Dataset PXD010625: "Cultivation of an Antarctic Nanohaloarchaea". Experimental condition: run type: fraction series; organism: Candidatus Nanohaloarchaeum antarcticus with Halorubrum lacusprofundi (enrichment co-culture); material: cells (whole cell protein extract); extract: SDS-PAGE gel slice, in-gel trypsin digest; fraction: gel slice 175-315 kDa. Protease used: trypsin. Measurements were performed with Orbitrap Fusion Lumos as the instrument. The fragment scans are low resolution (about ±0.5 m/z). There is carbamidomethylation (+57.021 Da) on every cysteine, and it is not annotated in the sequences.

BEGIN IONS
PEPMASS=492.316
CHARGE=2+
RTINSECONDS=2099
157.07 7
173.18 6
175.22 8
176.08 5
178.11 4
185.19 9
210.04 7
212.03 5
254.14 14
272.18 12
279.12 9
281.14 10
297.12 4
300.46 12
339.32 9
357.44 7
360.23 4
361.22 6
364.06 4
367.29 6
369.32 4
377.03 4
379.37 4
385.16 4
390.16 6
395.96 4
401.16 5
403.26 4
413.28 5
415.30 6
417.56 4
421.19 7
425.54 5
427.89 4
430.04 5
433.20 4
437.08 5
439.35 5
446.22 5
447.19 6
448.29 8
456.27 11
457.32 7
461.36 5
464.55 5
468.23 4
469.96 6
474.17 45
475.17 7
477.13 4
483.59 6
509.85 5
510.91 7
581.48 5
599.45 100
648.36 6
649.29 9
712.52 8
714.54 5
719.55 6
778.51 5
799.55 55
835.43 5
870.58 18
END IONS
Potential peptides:
1. LASIPTLLR (99%)
PTMs: none | Monoisotopic mass: 982.6175 Da
Fragment annotation: 175.22 = y1, 185.19 = b2, 254.14 = b3-H2O, 272.18 = b3, 300.46 = y5^2, 367.29 = b4-H2O, 581.48 = y5-H2O, 599.45 = y5, 712.52 = y6, 799.55 = y7, 870.58 = y8